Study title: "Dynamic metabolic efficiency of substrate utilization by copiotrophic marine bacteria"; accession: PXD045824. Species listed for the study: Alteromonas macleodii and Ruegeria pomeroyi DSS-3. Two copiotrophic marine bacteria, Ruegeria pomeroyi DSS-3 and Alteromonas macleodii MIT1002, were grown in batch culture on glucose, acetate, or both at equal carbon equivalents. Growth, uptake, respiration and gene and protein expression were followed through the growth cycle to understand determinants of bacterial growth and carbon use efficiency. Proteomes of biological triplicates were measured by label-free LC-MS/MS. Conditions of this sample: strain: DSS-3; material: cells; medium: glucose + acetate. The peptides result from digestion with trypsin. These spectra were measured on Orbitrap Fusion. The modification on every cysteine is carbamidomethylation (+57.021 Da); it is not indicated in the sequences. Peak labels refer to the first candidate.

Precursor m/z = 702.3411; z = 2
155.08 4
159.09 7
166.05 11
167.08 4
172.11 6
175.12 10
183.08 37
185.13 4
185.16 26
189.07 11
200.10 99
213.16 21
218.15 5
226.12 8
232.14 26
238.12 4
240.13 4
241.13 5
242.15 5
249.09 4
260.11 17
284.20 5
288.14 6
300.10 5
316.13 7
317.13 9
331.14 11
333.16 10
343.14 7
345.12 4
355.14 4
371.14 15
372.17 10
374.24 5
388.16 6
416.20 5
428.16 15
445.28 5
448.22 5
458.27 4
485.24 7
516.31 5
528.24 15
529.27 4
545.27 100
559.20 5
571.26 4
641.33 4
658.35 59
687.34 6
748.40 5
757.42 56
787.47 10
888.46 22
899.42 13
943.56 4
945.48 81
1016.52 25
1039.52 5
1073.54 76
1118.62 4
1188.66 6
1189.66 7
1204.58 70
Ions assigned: {"172.11": "a2", "175.12": "y1", "183.08": "b2-NH3", "185.16": "int. VL-CO", "189.07": "int. MG", "200.10": "b2", "213.16": "int. VL", "232.14": "y2", "260.11": "int. QM", "288.14": "int. GMV", "317.13": "int. QMG", "331.14": "b3", "371.14": "b4-NH3", "388.16": "b4", "448.22": "y4", "528.24": "y5-NH3", "545.27": "y5", "641.33": "y6-NH3", "658.35": "y6", "757.42": "y7", "888.46": "y8", "945.48": "y9", "1016.52": "y10", "1073.54": "y11", "1204.58": "y12"}
Sequences that fit: {"AQMGAGMVLPSEGR": "99%"}
PTMs: none
Monoisotopic mass: 1402.6697 Da
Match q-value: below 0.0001
Source protein: Carbamoyl phosphate synthase large chain (carB, Q5LUX9)
Protein positions: 983-996
Taxon: Ruegeria pomeroyi
Measured neutral mass: 1402.668 Da
Order taken from the database: A1-Q2, S11-E12